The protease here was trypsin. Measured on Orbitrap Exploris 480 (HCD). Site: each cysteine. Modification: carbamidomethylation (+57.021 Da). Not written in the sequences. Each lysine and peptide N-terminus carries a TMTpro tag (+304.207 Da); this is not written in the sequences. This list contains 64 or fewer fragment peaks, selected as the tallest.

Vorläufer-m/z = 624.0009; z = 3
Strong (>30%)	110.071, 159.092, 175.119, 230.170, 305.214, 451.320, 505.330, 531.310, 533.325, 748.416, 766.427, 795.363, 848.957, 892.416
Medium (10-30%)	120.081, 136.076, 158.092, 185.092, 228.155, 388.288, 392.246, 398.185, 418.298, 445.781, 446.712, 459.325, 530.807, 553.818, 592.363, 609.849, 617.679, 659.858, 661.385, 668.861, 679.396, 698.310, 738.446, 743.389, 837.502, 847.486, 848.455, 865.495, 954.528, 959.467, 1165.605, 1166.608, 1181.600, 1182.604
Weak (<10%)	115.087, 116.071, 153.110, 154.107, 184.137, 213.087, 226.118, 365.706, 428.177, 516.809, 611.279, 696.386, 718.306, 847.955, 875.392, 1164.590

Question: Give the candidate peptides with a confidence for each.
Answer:
1. SLSSSVLPPSYASDR (high)

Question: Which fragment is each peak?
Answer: y1 (175.12), y5 (611.28), y6 (698.31), y7 (795.36), y7++ (398.19), y8 (892.42), y8++ (446.71), b1 (392.25), b2 (505.33), b3 (592.36), b4 (679.40), b5 (766.43), b6 (865.50), y1-NH3 (158.09), y8-NH3 (875.39), b4-H2O (661.39), b5-H2O (748.42), b6-H2O (847.49), a6 (837.50), internal PS (185.09), Y immonium (136.08), intact tag (305.21)

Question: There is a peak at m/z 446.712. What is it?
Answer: The ion observed at m/z 446.712 is y8++. It represents the last 8 residues (PPSYASDR), charge 2+.